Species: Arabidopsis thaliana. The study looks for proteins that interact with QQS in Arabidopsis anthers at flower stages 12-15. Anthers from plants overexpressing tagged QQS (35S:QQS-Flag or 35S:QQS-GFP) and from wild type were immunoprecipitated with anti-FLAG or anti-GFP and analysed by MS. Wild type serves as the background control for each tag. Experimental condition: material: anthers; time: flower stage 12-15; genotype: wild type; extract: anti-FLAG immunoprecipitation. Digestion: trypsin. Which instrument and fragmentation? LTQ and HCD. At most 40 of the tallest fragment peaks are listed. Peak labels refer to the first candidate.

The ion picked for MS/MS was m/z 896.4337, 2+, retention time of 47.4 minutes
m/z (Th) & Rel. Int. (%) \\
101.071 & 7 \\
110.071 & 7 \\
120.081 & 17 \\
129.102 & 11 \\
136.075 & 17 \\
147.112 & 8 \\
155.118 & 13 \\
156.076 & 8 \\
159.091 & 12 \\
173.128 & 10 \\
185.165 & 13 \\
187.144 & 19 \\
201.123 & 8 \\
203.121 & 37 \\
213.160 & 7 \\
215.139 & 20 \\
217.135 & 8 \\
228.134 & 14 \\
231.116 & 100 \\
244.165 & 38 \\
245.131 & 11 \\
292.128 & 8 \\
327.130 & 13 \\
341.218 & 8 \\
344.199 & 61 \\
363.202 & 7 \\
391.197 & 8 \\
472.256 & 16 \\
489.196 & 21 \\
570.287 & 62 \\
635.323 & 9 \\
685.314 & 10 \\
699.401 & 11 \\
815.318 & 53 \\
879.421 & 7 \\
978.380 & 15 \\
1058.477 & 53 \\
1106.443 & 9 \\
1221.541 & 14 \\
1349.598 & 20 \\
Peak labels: y1 +K (147.112), y2 +P (244.165), y5 +PND (570.287), y6 +D (685.314), y9 +PFE (1058.477), y10 +Y (1221.541), y12 +GA (1349.598), b2 +VM (231.116), b3 +L (344.199), y1-H2O (129.102), a2 (203.121), internal LV-CO (185.165), internal LV (213.160), internal ML-CO (217.135), internal VGA (228.134), internal ML (245.131), internal GAY (292.128), internal DPN (327.130), internal LVGA (341.218), internal VGAY (391.197), internal PFED (489.196), F immonium (120.081), Y immonium (136.075)
Candidate: VMLVGAYPFEDPNDPK
Estimated confidence: 99%
Modified residues: none
Elemental formula: C82H122N18O25S
Calculated mass: 1790.8549 Da
Backbone bonds with an ion: 9 of 15
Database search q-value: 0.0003
Observed mass: 1790.853 Da
Residues the ladder does not order: V1-M2, G5-A6, P8-E10, P12-D14